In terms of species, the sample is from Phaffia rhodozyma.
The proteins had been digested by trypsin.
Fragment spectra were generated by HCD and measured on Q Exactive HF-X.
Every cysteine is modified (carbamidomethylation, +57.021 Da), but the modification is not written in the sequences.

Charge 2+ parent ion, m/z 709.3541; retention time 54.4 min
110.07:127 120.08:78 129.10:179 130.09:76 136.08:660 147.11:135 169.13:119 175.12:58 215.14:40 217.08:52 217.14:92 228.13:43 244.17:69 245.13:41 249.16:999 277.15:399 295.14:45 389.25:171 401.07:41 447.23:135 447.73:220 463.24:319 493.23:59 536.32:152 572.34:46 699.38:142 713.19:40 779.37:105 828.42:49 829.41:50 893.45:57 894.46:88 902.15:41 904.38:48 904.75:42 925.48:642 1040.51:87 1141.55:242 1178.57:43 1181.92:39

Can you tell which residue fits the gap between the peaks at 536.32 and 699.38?
A residue mass of 163.06, that of tyrosine (Y), matches the observed gap of 163.06.

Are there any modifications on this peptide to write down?
Yes. To report: a diglycine remnant of ubiquitin on K9.

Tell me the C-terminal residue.
Lysine [K].

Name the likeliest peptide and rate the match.
YLTDPEYFK(gg)K
Probability: 99%

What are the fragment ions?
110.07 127 ?
120.08 78 imm(F)
129.10 179 y(1)-H2O
130.09 76 y(1)-NH3
136.08 660 imm(Y)
147.11 135 y(1)
169.13 119 ?
175.12 58 ?
215.14 40 int(LT)
217.08 52 int(TD)
217.14 92 ?
228.13 43 ?
244.17 69 ?
245.13 41 ?
249.16 999 a(2)
277.15 399 b(2)
295.14 45 ?
389.25 171 y(2)
401.07 41 ?
447.23 135 ?
447.73 220 ?
463.24 319 y(6)^2+
493.23 59 b(4)
536.32 152 y(3)
572.34 46 ?
699.38 142 y(4)
713.19 40 ?
779.37 105 int(PEYFK(gg))
828.42 49 y(5)
829.41 50 ?
893.45 57 ?
894.46 88 ?
902.15 41 ?
904.38 48 ?
904.75 42 ?
925.48 642 y(6)
1040.51 87 y(7)
1141.55 242 y(8)
1178.57 43 ?
1181.92 39 ?

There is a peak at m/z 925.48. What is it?
Peak m/z 925.48 -> y(6): the last 6 residues (PEYFKK), charge 1+.

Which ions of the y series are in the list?
y1, y2, y3, y4, y5, y6, y7 and y8.